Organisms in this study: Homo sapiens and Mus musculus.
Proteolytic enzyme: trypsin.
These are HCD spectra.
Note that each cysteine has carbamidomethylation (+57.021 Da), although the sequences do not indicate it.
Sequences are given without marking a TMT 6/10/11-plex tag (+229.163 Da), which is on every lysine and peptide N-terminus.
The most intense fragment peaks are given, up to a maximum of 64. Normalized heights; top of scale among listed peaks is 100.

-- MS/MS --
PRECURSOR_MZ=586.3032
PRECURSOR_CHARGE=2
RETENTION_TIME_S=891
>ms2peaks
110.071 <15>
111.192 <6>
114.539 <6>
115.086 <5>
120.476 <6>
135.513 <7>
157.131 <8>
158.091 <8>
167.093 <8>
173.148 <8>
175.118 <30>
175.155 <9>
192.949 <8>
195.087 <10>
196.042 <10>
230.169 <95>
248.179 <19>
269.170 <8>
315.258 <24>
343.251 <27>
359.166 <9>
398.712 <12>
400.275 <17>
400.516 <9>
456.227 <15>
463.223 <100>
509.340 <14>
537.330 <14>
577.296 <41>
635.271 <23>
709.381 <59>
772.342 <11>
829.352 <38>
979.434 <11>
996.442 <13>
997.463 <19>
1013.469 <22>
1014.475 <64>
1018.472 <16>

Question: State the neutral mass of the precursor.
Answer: By the relation M = (m/z − 1.00728) × 2, M is 1170.592 Da.

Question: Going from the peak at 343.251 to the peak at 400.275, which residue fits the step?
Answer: A difference of 57.024 is observed; it matches glycine (G), residue mass 57.021.

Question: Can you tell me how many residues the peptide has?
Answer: The peptide has 9 residues.

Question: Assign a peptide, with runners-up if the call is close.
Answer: LGHGDSNSR
Posterior probability: 0.98

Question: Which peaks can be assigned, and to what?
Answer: [(175.118, "y1"), (463.223, "y4"), (635.271, "y6"), (829.352, "y8"), (343.251, "b1"), (400.275, "b2"), (537.330, "b3"), (709.381, "b5"), (398.712, "b6 2+"), (158.091, "y1-NH3"), (359.166, "y3-NH3"), (315.258, "a1"), (509.340, "a3"), (577.296, "prec-H2O 2+"), (167.093, "int. GH-CO"), (195.087, "int. GH"), (110.071, "H immonium"), (230.169, "whole tag")]

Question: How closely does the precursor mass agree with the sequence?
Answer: Calculated m/z: 586.3045; error: -2.2 ppm.

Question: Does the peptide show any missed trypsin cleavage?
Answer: No.

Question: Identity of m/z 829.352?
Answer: The annotation at m/z 829.352 is y8, which stands for the last 8 residues (GHGDSNSR), charge 1+.